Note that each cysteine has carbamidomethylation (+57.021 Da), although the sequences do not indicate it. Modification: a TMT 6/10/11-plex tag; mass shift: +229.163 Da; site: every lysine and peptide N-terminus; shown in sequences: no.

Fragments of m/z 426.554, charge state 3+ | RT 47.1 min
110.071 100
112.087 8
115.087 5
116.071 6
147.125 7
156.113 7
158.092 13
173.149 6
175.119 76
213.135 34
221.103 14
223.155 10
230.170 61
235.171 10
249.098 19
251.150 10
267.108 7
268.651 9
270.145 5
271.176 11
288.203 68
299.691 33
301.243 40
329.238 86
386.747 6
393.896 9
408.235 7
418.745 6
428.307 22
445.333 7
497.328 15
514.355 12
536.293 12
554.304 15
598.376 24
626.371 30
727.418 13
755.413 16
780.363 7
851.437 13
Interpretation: VVS(+79.97)EEHLR, 0.99
PTMs: phosphorylation on S3
Explained intensity: 80%
Backbone bonds with an ion: 6 of 7
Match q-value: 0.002
Taxon: Homo sapiens
Precursor neutral mass: 1276.640 Da
Annotation: 110.071: imm. H, 112.087: imm. R-NH3, 158.092: y1-NH3, 175.119: y1, 213.135: y3++, 223.155: int(HL-CO), 230.170: cleaved tag, 249.098: int(EH-H2O), 251.150: int(HL), 267.108: int(EH), 268.651: y4-H2O++, 271.176: y2-NH3, 288.203: y2, 301.243: a1, 329.238: b1, 393.896: precursor-H3PO4+++, 408.235: y3-NH3, 428.307: b2, 497.328: b3-H3PO4, 536.293: y4-H2O, 554.304: y4, 626.371: b4-H3PO4, 755.413: b5-H3PO4, 851.437: y7-H3PO4

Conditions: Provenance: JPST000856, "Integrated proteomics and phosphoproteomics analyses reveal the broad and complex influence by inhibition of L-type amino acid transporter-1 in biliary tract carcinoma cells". Organism of origin: Homo sapiens. The protein sample was treated with trypsin for digestion. Measured on Q Exactive.